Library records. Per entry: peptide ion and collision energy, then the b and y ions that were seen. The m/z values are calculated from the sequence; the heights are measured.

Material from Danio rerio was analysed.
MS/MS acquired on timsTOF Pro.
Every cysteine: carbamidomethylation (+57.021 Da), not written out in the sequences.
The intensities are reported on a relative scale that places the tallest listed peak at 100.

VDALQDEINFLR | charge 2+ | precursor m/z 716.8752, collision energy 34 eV
286.140 53 b3
399.224 100 b4
435.271 80 y3
527.282 84 b5
549.314 80 y4
642.309 27 b6
662.398 53 y5
906.468 53 y7
1034.526 40 y8
1258.631 44 b11

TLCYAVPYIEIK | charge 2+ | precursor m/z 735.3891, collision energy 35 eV
215.139 2 b2
260.197 2 y2
375.170 12 b3
389.239 6 y3
502.324 5 y4
538.233 2 b4
609.270 2 b5
665.387 2 y5
708.339 4 b6
762.440 100 y6
805.391 1 b7
861.508 16 y7
932.545 32 y8
968.455 1 b8
1081.539 1 b9
1095.609 9 y9
1210.581 1 b10
1255.639 4 y10

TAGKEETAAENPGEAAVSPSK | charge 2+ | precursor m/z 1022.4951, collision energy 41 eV
234.145 64 y2
331.198 59 y3
358.208 100 b4
418.230 67 y4
487.251 56 b5
517.298 49 y5
588.335 81 y6
616.294 67 b6
659.372 40 y7
717.341 39 b7
788.378 32 b8
788.415 12 y8
859.416 57 b9
942.489 81 y10
988.458 12 b10
1102.501 17 b11
1185.575 12 y12
1385.618 15 b14

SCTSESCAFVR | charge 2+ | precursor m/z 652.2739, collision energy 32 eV
248.070 15 b2
274.187 7 y2
349.118 15 b3
421.256 39 y3
436.150 30 b4
492.293 40 y4
565.192 22 b5
652.224 12 b6
652.324 32 y5
739.356 100 y6
868.398 31 y7
883.292 13 b8
955.430 49 y8
1030.360 5 b9
1056.478 22 y9

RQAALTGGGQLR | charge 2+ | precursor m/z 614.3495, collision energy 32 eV
285.167 34 b2
356.204 48 b3
427.241 36 b4
530.305 70 y5
540.325 68 b5
587.326 25 y6
641.373 51 b6
688.374 34 y7
698.394 27 b7
755.416 12 b8
801.458 27 y8
812.437 26 b9
872.495 35 y9
940.496 43 b10
943.532 100 y10
1053.580 48 b11
1071.591 12 y11

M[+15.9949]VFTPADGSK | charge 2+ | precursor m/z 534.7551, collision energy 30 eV
234.145 15 y2
247.111 25 b2
291.166 28 y3
394.180 44 b3
406.193 35 y4
477.230 71 y5
495.227 23 b4
574.283 100 y6
675.331 48 y7
822.399 51 y8
921.468 24 y9

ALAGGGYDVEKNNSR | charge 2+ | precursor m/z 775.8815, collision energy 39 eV
256.166 25 b3
313.187 9 b4
370.208 10 b5
376.194 10 y3
427.230 21 b6
490.237 69 y4
590.293 17 b7
618.332 67 y5
705.320 25 b8
747.374 100 y6
804.389 16 b9
846.443 42 y7
933.431 17 b10
961.470 35 y8
1061.526 8 b11
1124.533 23 y9
1181.555 16 y10
1238.576 5 y11
1295.597 15 y12
1366.635 9 y13

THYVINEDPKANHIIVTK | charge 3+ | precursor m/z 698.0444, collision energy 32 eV
239.114 21 b2
248.160 4 y2
347.229 30 y3
355.732 8 y6(2+)
402.177 61 b3
412.753 6 y7(2+)
448.272 6 y8(2+)
460.313 20 y4
486.725 7 b8(2+)
501.246 31 b4
512.319 5 y9(2+)
560.846 100 y10(2+)
573.397 11 y5
599.299 6 b10(2+)
614.330 20 b5
618.359 6 y11(2+)
634.817 4 b11(2+)
682.880 15 y12(2+)
691.839 7 b12(2+)
710.456 6 y6
728.373 8 b6
739.902 12 y13(2+)
760.368 28 b13(2+)
796.444 24 y14(2+)
816.910 13 b14(2+)
824.499 9 y7
845.978 31 y15(2+)
857.415 13 b7
873.452 12 b15(2+)
895.536 26 y8
922.986 17 b16(2+)
927.510 89 y16(2+)
972.442 58 b8
973.510 1 b17(2+)
996.039 5 y17(2+)
1023.631 5 y9
1069.495 1 b9
1120.684 8 y10
1235.711 2 y11
1364.753 4 y12

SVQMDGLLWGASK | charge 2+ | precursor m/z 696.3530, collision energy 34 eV
234.145 25 y2
305.182 10 y3
315.166 12 b3
362.203 18 y4
446.207 16 b4
548.283 51 y5
561.234 7 b5
618.255 16 b6
661.367 59 y6
731.339 11 b7
774.451 7 y7
831.472 64 y8
844.423 10 b8
946.499 100 y9
1030.503 6 b9
1077.540 60 y10
1087.524 11 b10
1158.561 5 b11
1205.598 13 y11

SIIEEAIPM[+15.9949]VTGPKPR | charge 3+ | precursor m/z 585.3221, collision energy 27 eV
314.207 28 b3
443.250 16 b4
497.319 34 y4
499.776 100 y9(2+)
554.341 30 y5
556.318 43 y10(2+)
572.293 13 b5
591.837 25 y11(2+)
643.330 22 b6
655.389 22 y6
656.358 29 y12(2+)
720.879 12 y13(2+)
754.457 24 y7
777.421 53 y14(2+)
901.492 20 y8
998.545 22 y9
1000.502 10 b9
1111.629 14 y10

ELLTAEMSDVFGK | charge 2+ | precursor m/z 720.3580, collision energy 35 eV
243.134 77 b2
351.203 100 y3
356.218 69 b3
450.271 35 y4
457.266 50 b4
528.303 17 b5
565.298 65 y5
652.330 43 y6
657.345 28 b6
783.371 35 y7
788.386 34 b7
912.413 55 y8
983.450 45 y9
990.445 10 b9
1084.498 93 y10
1089.513 12 b10
1197.582 44 y11

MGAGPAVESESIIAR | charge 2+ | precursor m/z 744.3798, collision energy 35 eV
260.106 15 b3
317.128 12 b4
359.240 41 y3
414.181 19 b5
472.324 21 y4
485.218 33 b6
559.356 33 y5
584.286 51 b7
688.399 49 y6
713.329 31 b8
775.431 100 y7
800.361 23 b9
904.473 81 y8
1003.542 49 y9
1074.579 27 y10
1171.632 16 y11
1228.653 8 y12
1242.604 23 b13
1356.712 7 y14